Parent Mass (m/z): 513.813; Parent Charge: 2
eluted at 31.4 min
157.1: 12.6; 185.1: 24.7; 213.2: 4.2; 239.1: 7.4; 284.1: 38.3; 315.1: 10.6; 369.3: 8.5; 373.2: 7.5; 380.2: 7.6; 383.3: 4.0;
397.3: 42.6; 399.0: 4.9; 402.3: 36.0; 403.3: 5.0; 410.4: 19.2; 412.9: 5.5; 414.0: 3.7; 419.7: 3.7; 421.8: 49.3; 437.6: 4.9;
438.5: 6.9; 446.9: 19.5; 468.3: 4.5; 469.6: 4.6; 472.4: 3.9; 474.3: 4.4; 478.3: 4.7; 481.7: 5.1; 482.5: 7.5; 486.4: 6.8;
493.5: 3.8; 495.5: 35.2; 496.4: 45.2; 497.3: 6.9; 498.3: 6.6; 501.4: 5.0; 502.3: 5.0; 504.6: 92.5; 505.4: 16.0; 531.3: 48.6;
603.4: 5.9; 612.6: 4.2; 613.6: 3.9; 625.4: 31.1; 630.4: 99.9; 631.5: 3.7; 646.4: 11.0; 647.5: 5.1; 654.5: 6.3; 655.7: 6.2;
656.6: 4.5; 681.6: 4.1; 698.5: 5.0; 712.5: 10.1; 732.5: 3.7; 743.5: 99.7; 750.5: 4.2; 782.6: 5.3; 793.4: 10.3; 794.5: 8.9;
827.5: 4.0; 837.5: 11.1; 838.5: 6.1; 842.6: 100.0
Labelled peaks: [(315.1, "y3 +PAK"), (402.3, "y4 +S"), (531.3, "y5 +E"), (630.4, "y6 +V"), (743.5, "y7 +I"), (842.6, "y8 +V"), (421.8, "y8^2+"), (185.1, "b2 +AI"), (284.1, "b3 +V"), (397.3, "b4 +I"), (496.4, "b5 +V"), (625.4, "b6 +E"), (712.5, "b7 +S"), (157.1, "a2"), (369.3, "a4"), (504.6, "parent-H2O^2+"), (403.3, "y4 iso1"), (497.3, "b5 iso1"), (631.5, "y6 iso1")]
Shortlist:
- AIVIVESPAK (0.99)
Mods: none
Share of listed intensity explained: 70%
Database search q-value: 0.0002
Observed mass: 1025.611 Da
Residues whose order the peaks leave open: A1-I2, P8-K10

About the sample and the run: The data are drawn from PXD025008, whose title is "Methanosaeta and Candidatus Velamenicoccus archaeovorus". Digestion of the proteins employed trypsin. Spectra were acquired by CID fragmentation; the instrument was LTQ Orbitrap Velos. MS2 resolution: low (0.5 m/z tolerance).